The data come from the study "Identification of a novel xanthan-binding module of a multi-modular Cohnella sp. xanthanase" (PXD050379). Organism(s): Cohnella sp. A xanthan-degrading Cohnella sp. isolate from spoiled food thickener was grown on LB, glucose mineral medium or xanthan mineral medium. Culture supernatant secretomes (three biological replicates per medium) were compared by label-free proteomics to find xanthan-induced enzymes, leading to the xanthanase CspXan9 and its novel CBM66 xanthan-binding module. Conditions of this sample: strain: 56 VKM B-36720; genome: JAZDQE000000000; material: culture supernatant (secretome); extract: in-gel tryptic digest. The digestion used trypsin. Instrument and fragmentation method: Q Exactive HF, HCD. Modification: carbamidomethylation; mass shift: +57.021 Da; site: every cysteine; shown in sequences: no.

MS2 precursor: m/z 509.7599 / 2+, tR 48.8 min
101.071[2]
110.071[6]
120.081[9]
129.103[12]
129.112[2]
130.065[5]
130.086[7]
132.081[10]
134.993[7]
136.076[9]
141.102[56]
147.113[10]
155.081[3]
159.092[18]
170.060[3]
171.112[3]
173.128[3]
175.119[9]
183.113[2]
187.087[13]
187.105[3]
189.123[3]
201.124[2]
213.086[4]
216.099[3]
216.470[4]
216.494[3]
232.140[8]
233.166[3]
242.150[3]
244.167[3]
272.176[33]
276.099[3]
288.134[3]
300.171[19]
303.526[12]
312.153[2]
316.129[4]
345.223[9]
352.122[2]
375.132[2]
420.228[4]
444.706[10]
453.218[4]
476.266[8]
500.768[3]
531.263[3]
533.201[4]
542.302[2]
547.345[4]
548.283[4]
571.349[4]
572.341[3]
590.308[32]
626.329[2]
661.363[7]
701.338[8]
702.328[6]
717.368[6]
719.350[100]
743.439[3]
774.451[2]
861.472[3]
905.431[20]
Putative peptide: LWENMIGR (confidence 99%)
Formula: C45H71N13O12S | Calculated monoisotopic mass: 1017.5066 Da | Precursor error: -1.3 ppm | Intensity explained: 53% | Cleavages seen: 7 of 7 | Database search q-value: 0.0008 | Precursor neutral mass: 1017.505 Da
Peak annotations: immonium R at 129.11 | immonium W at 159.09 | int IG at 171.11 | y1 at 175.12 | y2 at 232.14 | a2 at 272.18 | int WE-CO at 288.13 | b2 at 300.17 | int WE at 316.13 | y3 at 345.22 | int ENM at 375.13 | y7-NH3²⁺ at 444.71 | y7²⁺ at 453.22 | y4 at 476.27 | y5 at 590.31 | y6-H2O at 701.34 | y6-NH3 at 702.33 | y6 at 719.35 | y7 at 905.43